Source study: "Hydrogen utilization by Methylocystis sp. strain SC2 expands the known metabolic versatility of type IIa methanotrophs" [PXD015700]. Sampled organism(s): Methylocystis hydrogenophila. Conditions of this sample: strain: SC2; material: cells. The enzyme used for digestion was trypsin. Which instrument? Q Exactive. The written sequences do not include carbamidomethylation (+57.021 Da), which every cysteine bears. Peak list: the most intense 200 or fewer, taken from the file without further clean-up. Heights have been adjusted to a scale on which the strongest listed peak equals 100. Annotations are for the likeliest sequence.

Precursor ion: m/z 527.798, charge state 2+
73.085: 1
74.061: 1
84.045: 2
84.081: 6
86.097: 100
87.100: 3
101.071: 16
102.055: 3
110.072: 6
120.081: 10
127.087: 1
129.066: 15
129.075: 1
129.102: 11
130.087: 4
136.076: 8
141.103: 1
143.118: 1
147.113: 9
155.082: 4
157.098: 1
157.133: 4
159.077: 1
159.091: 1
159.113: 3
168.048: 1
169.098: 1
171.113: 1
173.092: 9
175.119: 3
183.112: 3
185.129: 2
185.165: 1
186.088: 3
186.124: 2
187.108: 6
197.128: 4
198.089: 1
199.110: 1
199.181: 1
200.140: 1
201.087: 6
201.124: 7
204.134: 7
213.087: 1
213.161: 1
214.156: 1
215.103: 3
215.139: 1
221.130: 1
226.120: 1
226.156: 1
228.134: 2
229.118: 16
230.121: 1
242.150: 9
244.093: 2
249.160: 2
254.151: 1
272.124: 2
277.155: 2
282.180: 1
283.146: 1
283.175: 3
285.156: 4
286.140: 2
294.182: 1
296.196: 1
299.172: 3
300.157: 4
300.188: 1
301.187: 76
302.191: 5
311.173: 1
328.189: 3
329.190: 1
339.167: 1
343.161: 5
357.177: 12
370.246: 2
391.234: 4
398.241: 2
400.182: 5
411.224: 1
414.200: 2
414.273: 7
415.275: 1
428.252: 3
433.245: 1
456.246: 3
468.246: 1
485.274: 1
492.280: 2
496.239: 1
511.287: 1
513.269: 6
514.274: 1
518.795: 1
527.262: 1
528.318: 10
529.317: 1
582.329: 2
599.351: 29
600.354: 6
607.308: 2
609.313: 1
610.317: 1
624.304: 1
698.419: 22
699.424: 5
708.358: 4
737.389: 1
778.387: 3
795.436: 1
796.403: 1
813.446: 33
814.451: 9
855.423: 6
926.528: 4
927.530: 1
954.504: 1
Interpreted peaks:
147.113  y1 +K
204.134  y2 +G
301.187  y3 +P
414.273  y4 +L
599.351  y6 +AN
698.419  y7 +V
813.446  y8 +D
926.528  y9 +L
129.066  b2 +GA
242.150  b3 +L
357.177  b4 +D
456.246  b5 +V
129.102  y1-18
130.087  y1-17
186.124  y2-18
187.108  y2-17
283.175  y3-18
511.287  y5-17
582.329  y6-17
795.436  y8-18
339.167  b4-18
624.304  b7-17
737.389  b8-17
101.071  a2
214.156  a3
428.252  a5
518.795  precursor-18^2
127.087  internal PG-28
143.118  internal VA-28
155.082  internal PG
157.133  internal AL-28
171.113  internal VA
185.129  internal AL
186.088  internal AN
200.140  internal NL-28
201.124  internal LD-28
215.103  internal DV
228.134  internal NL
229.118  internal LD
285.156  internal VAN
286.140  internal DVA
299.172  internal ANL
300.157  internal ALD
328.189  internal LDV
398.241  internal VANL
400.182  internal DVAN
84.081  imm. K-17
86.097  imm. L/I
87.100  imm. L/I M+1
230.121  internal LD M+1
302.191  y3 M+1
329.190  internal LDV M+1
415.275  y4 M+1
600.354  y6 M+1
699.424  y7 M+1
814.451  y8 M+1
927.530  y9 M+1
Peptide call: GALDVANLPGK
Estimated confidence: confident, 99%
Elemental formula: C46H79N13O15
Monoisotopic mass: 1053.5819 Da
Explained intensity: 78%
Residues whose order the peaks leave open: G1-A2, A6-N7
Probably co-isolated: AEFTDTPFK, charge 2, m/z 528.26; its peaks: b2 201.087, y2 294.182, y3 391.234, y4 492.280, y5 607.308, y6 708.358, y7 855.423